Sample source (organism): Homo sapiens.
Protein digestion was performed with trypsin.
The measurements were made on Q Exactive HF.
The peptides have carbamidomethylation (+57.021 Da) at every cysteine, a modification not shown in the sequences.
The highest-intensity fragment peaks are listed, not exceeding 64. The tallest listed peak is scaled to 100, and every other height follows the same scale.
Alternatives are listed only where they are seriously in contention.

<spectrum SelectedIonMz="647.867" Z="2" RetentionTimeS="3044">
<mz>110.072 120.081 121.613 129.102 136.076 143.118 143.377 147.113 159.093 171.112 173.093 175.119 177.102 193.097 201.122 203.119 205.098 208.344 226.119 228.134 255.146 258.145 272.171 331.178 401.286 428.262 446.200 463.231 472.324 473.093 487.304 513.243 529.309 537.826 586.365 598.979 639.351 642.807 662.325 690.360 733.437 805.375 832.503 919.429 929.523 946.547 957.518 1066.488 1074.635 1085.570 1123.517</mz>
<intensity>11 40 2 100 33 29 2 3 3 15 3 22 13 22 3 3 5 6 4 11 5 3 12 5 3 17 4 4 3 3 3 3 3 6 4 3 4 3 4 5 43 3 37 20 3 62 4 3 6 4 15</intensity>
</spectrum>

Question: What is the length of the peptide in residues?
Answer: Length: 11 residues.

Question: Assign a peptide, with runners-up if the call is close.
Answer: GYKNVFNALIR
Assignment confidence: confident, 99%
Next best: n/a

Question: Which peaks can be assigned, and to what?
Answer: y1 = 175.119, y3 = 401.286, y4 = 472.324, y5 = 586.365, y6 = 733.437, y7 = 832.503, y8 = 946.547, y9 = 1074.635, y9(2+) = 537.826, b4 = 463.231, y8-17 = 929.523, y9-17(2+) = 529.309, b3-18 = 331.178, b4-17 = 446.200, a2 = 193.097, prec-17(2+) = 639.351, imm(F) = 120.081, imm(Y) = 136.076
Likely co-fragmented peptide: AVGFGGDFDGVPR (2+), giving b2 = 171.112, b3 = 228.134, y2 = 272.171, y4 = 428.262, y6 = 690.360, y9 = 919.429, y11 = 1123.517